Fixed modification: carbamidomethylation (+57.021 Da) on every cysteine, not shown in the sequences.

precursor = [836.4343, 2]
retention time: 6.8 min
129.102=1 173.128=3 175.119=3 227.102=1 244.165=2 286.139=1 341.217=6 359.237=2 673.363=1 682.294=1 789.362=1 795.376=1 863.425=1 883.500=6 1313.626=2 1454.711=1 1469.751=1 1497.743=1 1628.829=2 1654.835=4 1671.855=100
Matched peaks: 175.119 y1, 359.237 y3, 673.363 y7, 883.500 y9, 789.362 b7, 1313.626 b13, 1497.743 b15, 1454.711 y14-NH3, 173.128 a2, 1469.751 a15, 1671.855 p
Best candidate: SIGTCNRPLGAGEALR
Estimated confidence: good, 90%
Chemical formula: C68H118N24O23S
Matched intensity: 85%
Cleavages seen: 4 of 15
Order not fixed by the main ion series: S1-R7, P8-L9, G10-E13, A14-L15

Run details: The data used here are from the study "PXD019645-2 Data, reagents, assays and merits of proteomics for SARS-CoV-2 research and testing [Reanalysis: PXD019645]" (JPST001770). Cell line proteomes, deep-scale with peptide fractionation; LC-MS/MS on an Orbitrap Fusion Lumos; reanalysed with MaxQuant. Proteolysis: trypsin. Source instrument: Orbitrap Fusion Lumos.